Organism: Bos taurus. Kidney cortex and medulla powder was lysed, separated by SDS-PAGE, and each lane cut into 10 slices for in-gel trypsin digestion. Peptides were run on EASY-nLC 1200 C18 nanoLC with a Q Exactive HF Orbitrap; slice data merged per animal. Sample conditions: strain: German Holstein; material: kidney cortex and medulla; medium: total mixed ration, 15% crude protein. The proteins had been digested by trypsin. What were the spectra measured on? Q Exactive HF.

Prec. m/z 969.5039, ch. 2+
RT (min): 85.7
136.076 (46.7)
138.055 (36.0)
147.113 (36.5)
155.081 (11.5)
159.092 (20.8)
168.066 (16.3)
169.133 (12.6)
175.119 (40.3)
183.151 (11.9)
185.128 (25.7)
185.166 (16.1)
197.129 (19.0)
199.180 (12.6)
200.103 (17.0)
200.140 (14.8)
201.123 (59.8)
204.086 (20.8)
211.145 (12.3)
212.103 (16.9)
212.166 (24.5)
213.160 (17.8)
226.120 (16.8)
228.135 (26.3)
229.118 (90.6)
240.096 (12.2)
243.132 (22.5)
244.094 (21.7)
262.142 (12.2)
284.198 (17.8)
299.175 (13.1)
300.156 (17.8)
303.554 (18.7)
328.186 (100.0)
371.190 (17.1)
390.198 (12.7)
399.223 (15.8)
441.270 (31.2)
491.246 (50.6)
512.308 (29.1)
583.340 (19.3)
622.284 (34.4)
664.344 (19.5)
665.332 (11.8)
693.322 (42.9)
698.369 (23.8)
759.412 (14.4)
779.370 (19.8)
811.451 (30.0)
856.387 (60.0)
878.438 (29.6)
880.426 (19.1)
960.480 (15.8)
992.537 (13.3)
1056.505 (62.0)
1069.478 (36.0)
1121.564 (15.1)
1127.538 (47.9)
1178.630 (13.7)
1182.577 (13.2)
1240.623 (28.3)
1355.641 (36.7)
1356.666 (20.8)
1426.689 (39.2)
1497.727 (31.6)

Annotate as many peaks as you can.
147.113 is y1 | 262.142 is y2 | 390.198 is y3 | 491.246 is y4 | 622.284 is y5 | 693.322 is y6 | 856.387 is y7 | 1056.505 is y9 | 1127.538 is y10 | 1240.623 is y11 | 1355.641 is y12 | 1426.689 is y13 | 1497.727 is y14 | 229.118 is b2 | 328.186 is b3 | 441.270 is b4 | 512.308 is b5 | 583.340 is b6 | 698.369 is b7 | 811.451 is b8 | 201.123 is a2 | 185.128 is internal-LA | 185.166 is internal-LV-CO | 213.160 is internal-LV | 244.094 is internal-QD | 284.198 is internal-VLA | 300.156 is internal-ADL | 371.190 is internal-LAAD | 136.076 is imm. Y

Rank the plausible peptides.
DLVLAADLASLYAMTQDK (prob. 90%)

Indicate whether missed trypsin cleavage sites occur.
None present.

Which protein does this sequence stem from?
Plexin-B2 (PLXNB2, G3X755), residues 540 to 557.

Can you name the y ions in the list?
y1, y2, y3, y4, y5, y6, y7, y9, y10, y11, y12, y13 and y14.